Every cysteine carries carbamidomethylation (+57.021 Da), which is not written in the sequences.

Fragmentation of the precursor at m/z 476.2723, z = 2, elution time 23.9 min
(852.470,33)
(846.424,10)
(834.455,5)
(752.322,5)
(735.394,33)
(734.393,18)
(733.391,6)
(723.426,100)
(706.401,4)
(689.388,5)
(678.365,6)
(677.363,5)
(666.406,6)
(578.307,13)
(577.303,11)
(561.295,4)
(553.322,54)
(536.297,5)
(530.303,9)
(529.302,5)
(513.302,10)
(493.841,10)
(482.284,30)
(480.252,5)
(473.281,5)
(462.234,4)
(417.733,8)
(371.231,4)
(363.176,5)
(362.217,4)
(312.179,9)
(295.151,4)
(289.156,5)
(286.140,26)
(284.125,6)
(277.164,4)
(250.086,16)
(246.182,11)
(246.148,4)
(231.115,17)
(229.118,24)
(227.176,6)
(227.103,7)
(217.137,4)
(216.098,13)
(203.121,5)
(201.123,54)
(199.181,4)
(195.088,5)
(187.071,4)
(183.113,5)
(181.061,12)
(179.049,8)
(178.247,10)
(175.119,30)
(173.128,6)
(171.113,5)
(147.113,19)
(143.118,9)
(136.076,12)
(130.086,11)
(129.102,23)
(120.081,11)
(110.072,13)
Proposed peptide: VEGLAGLHR (0.50); alternatively VEGIAGLHR (0.50)
I/L variants: identical fragment masses.
Assignments for the leading candidate:
175.119: y1
312.179: y2
482.284: y4
553.322: y5
277.164: y5++
666.406: y6
723.426: y7
362.217: y7++
852.470: y8
229.118: b2
286.140: b3
295.151: y2-NH3
536.297: y5-NH3
706.401: y7-NH3
834.455: y8-H2O
417.733: y8-H2O++
201.123: a2
143.118: int GL-CO
171.113: int GL
187.071: int EG
110.072: Imm-H

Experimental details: Taxon: Moorella thermoacetica ATCC 39073. Sample conditions: strain: ATCC 39073. Digest: trypsin. These are HCD spectra acquired on Orbitrap Fusion Lumos.